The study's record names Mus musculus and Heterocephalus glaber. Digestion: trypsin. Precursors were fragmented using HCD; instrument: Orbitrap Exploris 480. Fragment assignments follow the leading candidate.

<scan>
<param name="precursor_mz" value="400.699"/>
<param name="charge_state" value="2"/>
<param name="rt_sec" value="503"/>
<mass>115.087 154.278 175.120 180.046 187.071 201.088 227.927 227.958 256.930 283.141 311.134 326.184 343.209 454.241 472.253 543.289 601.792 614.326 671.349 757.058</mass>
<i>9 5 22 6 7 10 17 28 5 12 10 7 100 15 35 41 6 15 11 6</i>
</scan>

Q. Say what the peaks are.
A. 175.12 = y1, 187.07 = b2, 201.09 = AE internal, 311.13 = b4-H2O, 326.18 = y3-NH3, 343.21 = y3, 454.24 = y4-H2O, 472.25 = y4, 543.29 = y5, 614.33 = y6, 671.35 = y7

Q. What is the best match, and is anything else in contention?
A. EGAAEPAR
Confidence: 99%
Next best: none in contention

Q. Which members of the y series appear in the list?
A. y1, y3, y4, y5, y6 and y7.

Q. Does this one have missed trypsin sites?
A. Count: 0.

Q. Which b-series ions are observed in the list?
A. b2.

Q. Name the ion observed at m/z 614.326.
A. For m/z 614.326, the assignment is y6: the last 6 residues (AAEPAR), charge 1+.